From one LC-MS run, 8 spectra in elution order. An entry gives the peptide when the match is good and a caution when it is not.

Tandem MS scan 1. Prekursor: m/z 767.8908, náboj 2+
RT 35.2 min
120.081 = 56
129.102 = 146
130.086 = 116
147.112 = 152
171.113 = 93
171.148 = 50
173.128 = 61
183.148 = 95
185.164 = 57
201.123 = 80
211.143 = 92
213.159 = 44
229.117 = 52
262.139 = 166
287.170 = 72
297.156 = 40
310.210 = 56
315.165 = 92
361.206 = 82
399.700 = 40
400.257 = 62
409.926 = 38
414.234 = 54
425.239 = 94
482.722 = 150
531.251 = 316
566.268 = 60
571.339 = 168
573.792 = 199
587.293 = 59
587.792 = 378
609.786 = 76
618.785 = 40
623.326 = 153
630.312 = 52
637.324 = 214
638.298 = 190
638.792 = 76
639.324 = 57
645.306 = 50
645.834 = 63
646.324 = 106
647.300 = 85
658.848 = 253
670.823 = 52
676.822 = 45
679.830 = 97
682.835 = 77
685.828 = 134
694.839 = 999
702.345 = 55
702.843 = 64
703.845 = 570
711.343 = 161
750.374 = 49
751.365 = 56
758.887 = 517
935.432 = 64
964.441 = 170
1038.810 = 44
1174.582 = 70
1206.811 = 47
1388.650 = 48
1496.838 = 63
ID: IGSGLVQEAAPLVDK with a calcium ion in place of two protons (+37.947 Da); the site is not settled (probable)
Annotated peaks:
120.081 = 56 "?"
129.102 = 146 "y1-H2O"
130.086 = 116 "y1-NH3"
147.112 = 152 "y1"
171.113 = 93 "b2"
171.148 = 50 "?"
173.128 = 61 "?"
183.148 = 95 "?"
185.164 = 57 "?"
201.123 = 80 "?"
211.143 = 92 "?"
213.159 = 44 "?"
229.117 = 52 "?"
262.139 = 166 "y2"
287.170 = 72 "a4"
297.156 = 40 "b4-H2O"
310.210 = 56 "internal PLV"
315.165 = 92 "b4"
361.206 = 82 "y3"
399.700 = 40 "?"
400.257 = 62 "?"
409.926 = 38 "?"
414.234 = 54 "?"
425.239 = 94 "internal PLVD"
482.722 = 150 "?"
531.251 = 316 "?"
566.268 = 60 "?"
571.339 = 168 "y5"
573.792 = 199 "?"
587.293 = 59 "?"
587.792 = 378 "?"
609.786 = 76 "?"
618.785 = 40 "?"
623.326 = 153 "?"
630.312 = 52 "y12-H2O++"
637.324 = 214 "?"
638.298 = 190 "?"
638.792 = 76 "?"
639.324 = 57 "y12++"
645.306 = 50 "?"
645.834 = 63 "?"
646.324 = 106 "?"
647.300 = 85 "?"
658.848 = 253 "?"
670.823 = 52 "?"
676.822 = 45 "?"
679.830 = 97 "?"
682.835 = 77 "y13++"
685.828 = 134 "?"
694.839 = 999 "?"
702.345 = 55 "y14-H2O++"
702.843 = 64 "y14-NH3++"
703.845 = 570 "?"
711.343 = 161 "y14++"
750.374 = 49 "?"
751.365 = 56 "?"
758.887 = 517 "precursor-H2O++"
935.432 = 64 "?"
964.441 = 170 "b10"
1038.810 = 44 "?"
1174.582 = 70 "b12"
1206.811 = 47 "?"
1388.650 = 48 "b14"
1496.838 = 63 "?"

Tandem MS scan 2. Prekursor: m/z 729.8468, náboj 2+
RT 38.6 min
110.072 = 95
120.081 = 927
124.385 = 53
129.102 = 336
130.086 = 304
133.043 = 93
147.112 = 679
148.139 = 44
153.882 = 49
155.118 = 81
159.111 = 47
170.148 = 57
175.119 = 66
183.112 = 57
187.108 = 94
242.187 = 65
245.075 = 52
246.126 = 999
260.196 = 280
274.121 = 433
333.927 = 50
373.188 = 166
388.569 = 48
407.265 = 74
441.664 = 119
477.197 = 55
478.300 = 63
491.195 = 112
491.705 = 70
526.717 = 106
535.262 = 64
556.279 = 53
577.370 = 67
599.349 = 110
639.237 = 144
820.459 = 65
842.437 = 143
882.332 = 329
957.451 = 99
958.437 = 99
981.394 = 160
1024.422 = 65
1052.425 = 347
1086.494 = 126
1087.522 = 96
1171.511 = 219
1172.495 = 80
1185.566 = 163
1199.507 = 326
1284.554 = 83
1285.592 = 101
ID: C[Carbamidomethyl]LVEDAGDVAFIK + a sodium ion in place of a proton (+21.982 Da) (site open) (probable)
Annotated peaks:
110.072 = 95 "?"
120.081 = 927 "imm F"
124.385 = 53 "?"
129.102 = 336 "y1-H2O"
130.086 = 304 "y1-NH3"
133.043 = 93 "a1"
147.112 = 679 "y1"
148.139 = 44 "?"
153.882 = 49 "?"
155.118 = 81 "?"
159.111 = 47 "?"
170.148 = 57 "?"
175.119 = 66 "?"
183.112 = 57 "?"
187.108 = 94 "?"
242.187 = 65 "y2-H2O"
245.075 = 52 "?"
246.126 = 999 "a2"
260.196 = 280 "y2"
274.121 = 433 "b2"
333.927 = 50 "?"
373.188 = 166 "b3"
388.569 = 48 "?"
407.265 = 74 "y3"
441.664 = 119 "?"
477.197 = 55 "?"
478.300 = 63 "y4"
491.195 = 112 "?"
491.705 = 70 "?"
526.717 = 106 "?"
535.262 = 64 "?"
556.279 = 53 "?"
577.370 = 67 "y5"
599.349 = 110 "?"
639.237 = 144 "b5"
820.459 = 65 "y8"
842.437 = 143 "?"
882.332 = 329 "b8"
957.451 = 99 "y9"
958.437 = 99 "?"
981.394 = 160 "b9"
1024.422 = 65 "?"
1052.425 = 347 "b10"
1086.494 = 126 "y10"
1087.522 = 96 "?"
1171.511 = 219 "a11"
1172.495 = 80 "?"
1185.566 = 163 "y11"
1199.507 = 326 "b11"
1284.554 = 83 "?"
1285.592 = 101 "?"

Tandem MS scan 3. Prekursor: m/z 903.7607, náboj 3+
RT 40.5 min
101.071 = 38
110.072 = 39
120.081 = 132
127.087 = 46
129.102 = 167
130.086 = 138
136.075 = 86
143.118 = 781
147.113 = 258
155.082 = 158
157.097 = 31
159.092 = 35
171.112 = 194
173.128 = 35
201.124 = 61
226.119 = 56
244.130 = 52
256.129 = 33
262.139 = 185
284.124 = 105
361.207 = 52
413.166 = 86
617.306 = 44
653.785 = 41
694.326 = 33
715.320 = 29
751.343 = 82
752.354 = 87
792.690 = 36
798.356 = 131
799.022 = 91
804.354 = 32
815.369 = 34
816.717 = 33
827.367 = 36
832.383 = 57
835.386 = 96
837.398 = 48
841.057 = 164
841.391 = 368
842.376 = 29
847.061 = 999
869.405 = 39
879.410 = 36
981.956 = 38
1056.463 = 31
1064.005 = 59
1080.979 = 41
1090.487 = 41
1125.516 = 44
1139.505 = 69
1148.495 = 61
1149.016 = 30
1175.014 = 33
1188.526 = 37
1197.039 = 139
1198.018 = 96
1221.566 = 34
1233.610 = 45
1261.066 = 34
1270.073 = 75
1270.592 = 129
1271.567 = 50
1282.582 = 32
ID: not identified

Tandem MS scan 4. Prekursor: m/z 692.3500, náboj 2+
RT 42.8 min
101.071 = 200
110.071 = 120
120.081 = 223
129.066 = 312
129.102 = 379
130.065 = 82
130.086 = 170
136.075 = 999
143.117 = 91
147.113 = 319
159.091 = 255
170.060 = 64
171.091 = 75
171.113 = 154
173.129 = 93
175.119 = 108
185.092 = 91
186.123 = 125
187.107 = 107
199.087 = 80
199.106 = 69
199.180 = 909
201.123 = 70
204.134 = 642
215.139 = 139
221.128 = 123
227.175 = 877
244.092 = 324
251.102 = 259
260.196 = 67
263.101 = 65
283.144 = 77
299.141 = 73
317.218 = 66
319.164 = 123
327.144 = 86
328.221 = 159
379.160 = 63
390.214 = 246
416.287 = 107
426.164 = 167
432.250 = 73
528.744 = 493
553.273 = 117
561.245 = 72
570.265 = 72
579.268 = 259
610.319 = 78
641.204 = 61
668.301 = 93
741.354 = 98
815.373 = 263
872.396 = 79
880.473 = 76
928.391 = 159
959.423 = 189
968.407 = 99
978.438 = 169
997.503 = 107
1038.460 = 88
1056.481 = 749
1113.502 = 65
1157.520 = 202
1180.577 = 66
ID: ILTPSMMGDVLGK, carrying a sodium ion in place of a proton (+21.982 Da) at an undetermined site (probable)
Annotated peaks:
101.071 = 200 "?"
110.071 = 120 "?"
120.081 = 223 "?"
129.066 = 312 "?"
129.102 = 379 "y1-H2O"
130.065 = 82 "?"
130.086 = 170 "y1-NH3"
136.075 = 999 "?"
143.117 = 91 "internal LG-CO"
147.113 = 319 "y1"
159.091 = 255 "?"
170.060 = 64 "?"
171.091 = 75 "?"
171.113 = 154 "internal LG"
173.129 = 93 "?"
175.119 = 108 "?"
185.092 = 91 "internal PS"
186.123 = 125 "y2-H2O"
187.107 = 107 "y2-NH3"
199.087 = 80 "?"
199.106 = 69 "internal TP"
199.180 = 909 "a2"
201.123 = 70 "?"
204.134 = 642 "y2"
215.139 = 139 "internal LT"
221.128 = 123 "?"
227.175 = 877 "b2"
244.092 = 324 "?"
251.102 = 259 "?"
260.196 = 67 "?"
263.101 = 65 "?"
283.144 = 77 "?"
299.141 = 73 "?"
317.218 = 66 "y3"
319.164 = 123 "?"
327.144 = 86 "?"
328.221 = 159 "b3"
379.160 = 63 "?"
390.214 = 246 "?"
416.287 = 107 "y4"
426.164 = 167 "?"
432.250 = 73 "?"
528.744 = 493 "y10++"
553.273 = 117 "?"
561.245 = 72 "?"
570.265 = 72 "y11-H2O++"
579.268 = 259 "y11++"
610.319 = 78 "y6"
641.204 = 61 "internal PSMMGD[Cation:Na]"
668.301 = 93 "?"
741.354 = 98 "y7"
815.373 = 263 "?"
872.396 = 79 "y8"
880.473 = 76 "?"
928.391 = 159 "?"
959.423 = 189 "y9"
968.407 = 99 "b9"
978.438 = 169 "?"
997.503 = 107 "?"
1038.460 = 88 "y10-H2O"
1056.481 = 749 "y10"
1113.502 = 65 "?"
1157.520 = 202 "y11"
1180.577 = 66 "b11"

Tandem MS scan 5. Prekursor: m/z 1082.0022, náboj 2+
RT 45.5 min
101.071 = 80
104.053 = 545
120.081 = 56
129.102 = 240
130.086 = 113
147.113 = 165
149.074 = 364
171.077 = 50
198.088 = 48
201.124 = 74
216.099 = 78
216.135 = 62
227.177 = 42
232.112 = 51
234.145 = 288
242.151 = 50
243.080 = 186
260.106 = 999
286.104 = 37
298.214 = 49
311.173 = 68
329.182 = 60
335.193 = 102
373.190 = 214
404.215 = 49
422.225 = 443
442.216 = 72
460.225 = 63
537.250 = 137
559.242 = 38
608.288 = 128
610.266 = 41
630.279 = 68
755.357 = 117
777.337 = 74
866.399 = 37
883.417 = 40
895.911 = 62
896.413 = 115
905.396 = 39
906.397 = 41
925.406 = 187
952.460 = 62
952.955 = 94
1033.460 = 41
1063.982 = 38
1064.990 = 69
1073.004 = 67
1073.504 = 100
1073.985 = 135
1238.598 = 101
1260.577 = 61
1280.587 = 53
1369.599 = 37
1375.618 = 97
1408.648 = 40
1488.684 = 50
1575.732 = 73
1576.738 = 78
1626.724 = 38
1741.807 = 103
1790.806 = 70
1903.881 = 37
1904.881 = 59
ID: MQLSQSLDNLQQFADSTSK, carrying a sodium ion in place of a proton (+21.982 Da) at an undetermined site (probable)
Annotated peaks:
101.071 = 80 "imm Q"
104.053 = 545 "imm M"
120.081 = 56 "imm F"
129.102 = 240 "y1-H2O"
130.086 = 113 "y1-NH3"
147.113 = 165 "y1"
149.074 = 364 "?"
171.077 = 50 "?"
198.088 = 48 "internal SQ-H2O"
201.124 = 74 "internal LS"
216.099 = 78 "internal SQ"
216.135 = 62 "y2-H2O"
227.177 = 42 "?"
232.112 = 51 "a2"
234.145 = 288 "y2"
242.151 = 50 "internal QL"
243.080 = 186 "b2-NH3"
260.106 = 999 "b2"
286.104 = 37 "?"
298.214 = 49 "?"
311.173 = 68 "internal QLS-H2O"
329.182 = 60 "internal QLS"
335.193 = 102 "y3"
373.190 = 214 "b3"
404.215 = 49 "y4-H2O"
422.225 = 443 "y4"
442.216 = 72 "b4-H2O"
460.225 = 63 "b4"
537.250 = 137 "y5"
559.242 = 38 "?"
608.288 = 128 "y6"
610.266 = 41 "?"
630.279 = 68 "?"
755.357 = 117 "y7"
777.337 = 74 "?"
866.399 = 37 "y8-NH3"
883.417 = 40 "y8"
895.911 = 62 "y16++"
896.413 = 115 "y16++ iso1"
905.396 = 39 "?"
906.397 = 41 "?"
925.406 = 187 "b8"
952.460 = 62 "y17++"
952.955 = 94 "y17++ iso1"
1033.460 = 41 "?"
1063.982 = 38 "?"
1064.990 = 69 "?"
1073.004 = 67 "precursor-H2O++"
1073.504 = 100 "precursor-NH3++"
1073.985 = 135 "?"
1238.598 = 101 "y11"
1260.577 = 61 "?"
1280.587 = 53 "b11"
1369.599 = 37 "?"
1375.618 = 97 "y12"
1408.648 = 40 "b12"
1488.684 = 50 "y13"
1575.732 = 73 "y14"
1576.738 = 78 "y14 iso1"
1626.724 = 38 "?"
1741.807 = 103 "b15"
1790.806 = 70 "y16"
1903.881 = 37 "y17"
1904.881 = 59 "y17 iso1"

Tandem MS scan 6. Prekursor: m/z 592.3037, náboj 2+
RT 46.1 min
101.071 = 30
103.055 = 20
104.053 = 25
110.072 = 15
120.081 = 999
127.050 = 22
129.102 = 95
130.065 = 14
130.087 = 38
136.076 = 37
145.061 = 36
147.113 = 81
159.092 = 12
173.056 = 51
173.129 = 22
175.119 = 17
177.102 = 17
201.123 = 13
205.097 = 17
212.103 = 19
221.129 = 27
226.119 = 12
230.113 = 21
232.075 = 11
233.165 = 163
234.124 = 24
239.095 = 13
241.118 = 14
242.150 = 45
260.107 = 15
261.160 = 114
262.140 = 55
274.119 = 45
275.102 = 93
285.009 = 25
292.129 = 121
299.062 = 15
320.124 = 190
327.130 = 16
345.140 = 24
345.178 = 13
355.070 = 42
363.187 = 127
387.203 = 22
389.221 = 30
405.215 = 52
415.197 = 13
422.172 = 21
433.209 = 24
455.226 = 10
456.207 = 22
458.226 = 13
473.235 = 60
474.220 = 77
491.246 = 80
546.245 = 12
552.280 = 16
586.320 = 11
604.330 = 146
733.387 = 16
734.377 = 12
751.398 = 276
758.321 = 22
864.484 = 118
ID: N[Deamidated]GFLFIQTDK (secure)
Calculated mass: 1182.5921 Da
Backbone bonds with an ion: 8 of 9
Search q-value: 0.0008
Annotated peaks:
101.071 = 30 "imm Q"
103.055 = 20 "?"
104.053 = 25 "?"
110.072 = 15 "?"
120.081 = 999 "imm F"
127.050 = 22 "?"
129.102 = 95 "y1-H2O"
130.065 = 14 "?"
130.087 = 38 "y1-NH3"
136.076 = 37 "?"
145.061 = 36 "a2"
147.113 = 81 "y1"
159.092 = 12 "?"
173.056 = 51 "b2"
173.129 = 22 "?"
175.119 = 17 "?"
177.102 = 17 "internal GF-CO"
201.123 = 13 "?"
205.097 = 17 "internal GF"
212.103 = 19 "internal QT-H2O"
221.129 = 27 "?"
226.119 = 12 "?"
230.113 = 21 "internal QT"
232.075 = 11 "?"
233.165 = 163 "internal FL-CO"
234.124 = 24 "?"
239.095 = 13 "?"
241.118 = 14 "?"
242.150 = 45 "internal IQ"
260.107 = 15 "?"
261.160 = 114 "internal FL"
262.140 = 55 "y2"
274.119 = 45 "?"
275.102 = 93 "?"
285.009 = 25 "?"
292.129 = 121 "a3"
299.062 = 15 "?"
320.124 = 190 "b3"
327.130 = 16 "internal QTD-H2O"
345.140 = 24 "internal QTD"
345.178 = 13 "y3-H2O"
355.070 = 42 "?"
363.187 = 127 "y3"
387.203 = 22 "?"
389.221 = 30 "internal FIQ"
405.215 = 52 "a4"
415.197 = 13 "b4-H2O"
422.172 = 21 "?"
433.209 = 24 "b4"
455.226 = 10 "?"
456.207 = 22 "?"
458.226 = 13 "internal IQTD"
473.235 = 60 "y4-H2O"
474.220 = 77 "y4-NH3"
491.246 = 80 "y4"
546.245 = 12 "?"
552.280 = 16 "?"
586.320 = 11 "y5-H2O"
604.330 = 146 "y5"
733.387 = 16 "y6-H2O"
734.377 = 12 "y6-NH3"
751.398 = 276 "y6"
758.321 = 22 "?"
864.484 = 118 "y7"

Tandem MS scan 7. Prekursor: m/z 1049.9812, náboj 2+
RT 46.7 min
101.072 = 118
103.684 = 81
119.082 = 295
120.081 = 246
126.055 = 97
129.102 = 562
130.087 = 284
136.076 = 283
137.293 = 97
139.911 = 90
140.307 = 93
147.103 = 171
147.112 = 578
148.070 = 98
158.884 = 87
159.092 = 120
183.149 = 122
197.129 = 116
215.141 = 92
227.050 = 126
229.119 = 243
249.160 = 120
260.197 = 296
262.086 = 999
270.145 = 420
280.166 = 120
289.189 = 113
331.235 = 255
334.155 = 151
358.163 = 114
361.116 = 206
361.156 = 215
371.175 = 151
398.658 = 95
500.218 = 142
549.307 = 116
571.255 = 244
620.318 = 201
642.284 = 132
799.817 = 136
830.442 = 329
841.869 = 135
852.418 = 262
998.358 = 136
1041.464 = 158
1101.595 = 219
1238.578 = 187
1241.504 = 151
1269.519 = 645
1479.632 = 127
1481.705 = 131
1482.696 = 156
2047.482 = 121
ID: TC[Carbamidomethyl]VEQGWDSALPIC[Carbamidomethyl]EALK with a sodium ion in place of a proton (+21.982 Da); the site is not settled (probable)
Annotated peaks:
101.072 = 118 "imm Q"
103.684 = 81 "?"
119.082 = 295 "?"
120.081 = 246 "?"
126.055 = 97 "?"
129.102 = 562 "y1-H2O"
130.087 = 284 "y1-NH3"
136.076 = 283 "?"
137.293 = 97 "?"
139.911 = 90 "?"
140.307 = 93 "?"
147.103 = 171 "?"
147.112 = 578 "y1"
148.070 = 98 "?"
158.884 = 87 "?"
159.092 = 120 "imm W"
183.149 = 122 "?"
197.129 = 116 "?"
215.141 = 92 "?"
227.050 = 126 "?"
229.119 = 243 "internal VE"
249.160 = 120 "?"
260.197 = 296 "y2"
262.086 = 999 "b2"
270.145 = 420 "?"
280.166 = 120 "?"
289.189 = 113 "?"
331.235 = 255 "y3"
334.155 = 151 "?"
358.163 = 114 "?"
361.116 = 206 "internal C[Carbamidomethyl]EA"
361.156 = 215 "b3"
371.175 = 151 "internal PIC[Carbamidomethyl]"
398.658 = 95 "?"
500.218 = 142 "internal PIC[Carbamidomethyl]E"
549.307 = 116 "?"
571.255 = 244 "internal PIC[Carbamidomethyl]EA"
620.318 = 201 "y5"
642.284 = 132 "?"
799.817 = 136 "?"
830.442 = 329 "y7"
841.869 = 135 "?"
852.418 = 262 "?"
998.358 = 136 "b8"
1041.464 = 158 "precursor-NH3++"
1101.595 = 219 "y10"
1238.578 = 187 "?"
1241.504 = 151 "?"
1269.519 = 645 "b11"
1479.632 = 127 "b13"
1481.705 = 131 "y13"
1482.696 = 156 "y13 iso1"
2047.482 = 121 "?"

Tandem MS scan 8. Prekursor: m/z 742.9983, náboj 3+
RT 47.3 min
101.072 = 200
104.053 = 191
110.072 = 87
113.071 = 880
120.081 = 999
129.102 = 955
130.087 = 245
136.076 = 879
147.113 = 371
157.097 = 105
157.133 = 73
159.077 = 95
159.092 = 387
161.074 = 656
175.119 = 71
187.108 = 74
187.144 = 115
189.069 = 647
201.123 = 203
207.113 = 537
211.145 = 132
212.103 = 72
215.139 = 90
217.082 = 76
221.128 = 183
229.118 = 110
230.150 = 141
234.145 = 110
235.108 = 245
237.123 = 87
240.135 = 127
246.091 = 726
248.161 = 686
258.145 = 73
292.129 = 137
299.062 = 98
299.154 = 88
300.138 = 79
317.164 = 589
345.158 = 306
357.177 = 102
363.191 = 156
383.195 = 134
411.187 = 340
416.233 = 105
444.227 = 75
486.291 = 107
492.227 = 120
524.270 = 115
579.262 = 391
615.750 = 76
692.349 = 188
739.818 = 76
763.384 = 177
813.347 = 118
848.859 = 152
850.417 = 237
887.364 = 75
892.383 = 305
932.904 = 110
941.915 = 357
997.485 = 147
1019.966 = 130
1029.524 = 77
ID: GMGVVSAFGDTADFSAISEDTK with a sodium ion in place of a proton (+21.982 Da) (unlocalised) (probable)
Annotated peaks:
101.072 = 200 "?"
104.053 = 191 "imm M"
110.072 = 87 "?"
113.071 = 880 "?"
120.081 = 999 "imm F"
129.102 = 955 "y1-H2O"
130.087 = 245 "y1-NH3"
136.076 = 879 "?"
147.113 = 371 "y1"
157.097 = 105 "internal GV"
157.133 = 73 "?"
159.077 = 95 "internal SA"
159.092 = 387 "?"
161.074 = 656 "a2"
175.119 = 71 "?"
187.108 = 74 "internal VS"
187.144 = 115 "?"
189.069 = 647 "b2"
201.123 = 203 "internal IS"
207.113 = 537 "internal FS-CO"
211.145 = 132 "?"
212.103 = 72 "?"
215.139 = 90 "?"
217.082 = 76 "internal DT"
221.128 = 183 "?"
229.118 = 110 "?"
230.150 = 141 "y2-H2O"
234.145 = 110 "?"
235.108 = 245 "internal FS"
237.123 = 87 "?"
240.135 = 127 "internal VSA-H2O"
246.091 = 726 "b3"
248.161 = 686 "y2"
258.145 = 73 "internal VSA"
292.129 = 137 "?"
299.062 = 98 "?"
299.154 = 88 "?"
300.138 = 79 "?"
317.164 = 589 "a4"
345.158 = 306 "b4"
357.177 = 102 "?"
363.191 = 156 "y3"
383.195 = 134 "?"
411.187 = 340 "?"
416.233 = 105 "a5"
444.227 = 75 "b5"
486.291 = 107 "?"
492.227 = 120 "y4"
524.270 = 115 "?"
579.262 = 391 "y5"
615.750 = 76 "?"
692.349 = 188 "y6"
739.818 = 76 "y14++"
763.384 = 177 "y7"
813.347 = 118 "y15++"
848.859 = 152 "y16++"
850.417 = 237 "y8"
887.364 = 75 "?"
892.383 = 305 "y17++"
932.904 = 110 "y18-H2O++"
941.915 = 357 "y18++"
997.485 = 147 "y9"
1019.966 = 130 "y20++"
1029.524 = 77 "?"

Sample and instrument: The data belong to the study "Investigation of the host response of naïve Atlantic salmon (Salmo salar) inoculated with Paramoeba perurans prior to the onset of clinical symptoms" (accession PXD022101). The origin of the sample is Salmo salar. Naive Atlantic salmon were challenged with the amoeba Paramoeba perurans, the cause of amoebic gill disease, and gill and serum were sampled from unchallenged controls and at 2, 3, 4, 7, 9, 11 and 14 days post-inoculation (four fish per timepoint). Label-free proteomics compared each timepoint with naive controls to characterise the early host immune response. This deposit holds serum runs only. Experimental condition: material: blood serum. enzyme=trypsin. MS/MS on Q Exactive, fragmentation by HCD.